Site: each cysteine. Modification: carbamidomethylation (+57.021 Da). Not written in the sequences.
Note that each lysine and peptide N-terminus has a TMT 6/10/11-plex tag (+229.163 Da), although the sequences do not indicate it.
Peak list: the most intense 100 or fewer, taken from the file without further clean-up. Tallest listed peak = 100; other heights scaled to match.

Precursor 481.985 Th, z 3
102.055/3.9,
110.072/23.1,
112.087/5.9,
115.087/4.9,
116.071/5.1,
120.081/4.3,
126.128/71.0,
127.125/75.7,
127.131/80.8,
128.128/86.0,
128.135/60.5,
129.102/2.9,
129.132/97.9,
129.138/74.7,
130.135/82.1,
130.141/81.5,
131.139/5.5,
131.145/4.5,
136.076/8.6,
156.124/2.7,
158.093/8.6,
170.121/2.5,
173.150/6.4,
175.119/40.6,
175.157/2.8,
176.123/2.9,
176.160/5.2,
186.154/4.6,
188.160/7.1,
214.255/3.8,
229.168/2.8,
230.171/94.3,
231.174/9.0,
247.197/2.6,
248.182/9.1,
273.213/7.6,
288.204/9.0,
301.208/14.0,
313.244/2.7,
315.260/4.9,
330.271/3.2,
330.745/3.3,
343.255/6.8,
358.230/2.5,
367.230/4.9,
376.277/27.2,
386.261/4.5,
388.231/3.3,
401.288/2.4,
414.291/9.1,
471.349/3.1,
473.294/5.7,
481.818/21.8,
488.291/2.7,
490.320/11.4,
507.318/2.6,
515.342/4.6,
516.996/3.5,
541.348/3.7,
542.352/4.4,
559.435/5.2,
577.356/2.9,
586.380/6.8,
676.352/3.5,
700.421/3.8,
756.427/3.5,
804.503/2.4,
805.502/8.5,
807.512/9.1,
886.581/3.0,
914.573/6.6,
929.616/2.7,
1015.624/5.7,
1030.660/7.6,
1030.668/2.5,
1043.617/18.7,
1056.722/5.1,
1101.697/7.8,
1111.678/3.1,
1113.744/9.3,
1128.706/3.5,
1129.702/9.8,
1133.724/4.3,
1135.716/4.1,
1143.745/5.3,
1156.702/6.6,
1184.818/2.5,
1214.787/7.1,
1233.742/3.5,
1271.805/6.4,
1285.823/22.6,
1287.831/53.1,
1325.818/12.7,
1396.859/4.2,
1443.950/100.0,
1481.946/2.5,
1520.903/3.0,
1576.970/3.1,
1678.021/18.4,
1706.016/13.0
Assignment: LAAGASVLKR
Conf.: 90%
Elemental formula: C59[13C]8H120N16[15N]2O16; Theoretical neutral mass: 1442.9339 Da; Matched intensity: 66%; Backbone bonds with an ion: 5 of 9; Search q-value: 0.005
Peaks accounted for: immonium R-NH3 = 112.087, reporter ion = 126.128, reporter ion = 127.125, reporter ion = 127.131, reporter ion = 128.128, reporter ion = 128.135, reporter ion = 129.132, reporter ion = 129.138, reporter ion = 130.135, reporter ion = 130.141, reporter ion = 131.139, reporter ion = 131.145, y1-NH3 = 158.093, y1 = 175.119, y1 isotope = 176.123, tag ion = 230.171, tag ion isotope = 231.174, a1 = 315.260, b1 = 343.255, b2 = 414.291, y8-NH3 2+ = 507.318, b4 = 542.352, b6 = 700.421, y8 = 1030.660, y9 = 1101.697, precursor = 1443.950

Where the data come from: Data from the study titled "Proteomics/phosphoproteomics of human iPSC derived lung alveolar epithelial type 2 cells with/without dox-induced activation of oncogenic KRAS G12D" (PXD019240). The sample analysed here came from Homo sapiens. Experimental condition: strain: iPSC line with NKX2-1 GFP and SFTPC tdTomato reporters; material: iPSC-derived alveolar epithelial type 2 cells; genotype: doxycycline-inducible KRAS G12D in AAVS1; extract: whole proteome; tmt mix: doxycycline vs vehicle. Protease used: trypsin. MS instrument: Q Exactive HF-X. Charge deconvolution was applied to those fragments whose charge was readable.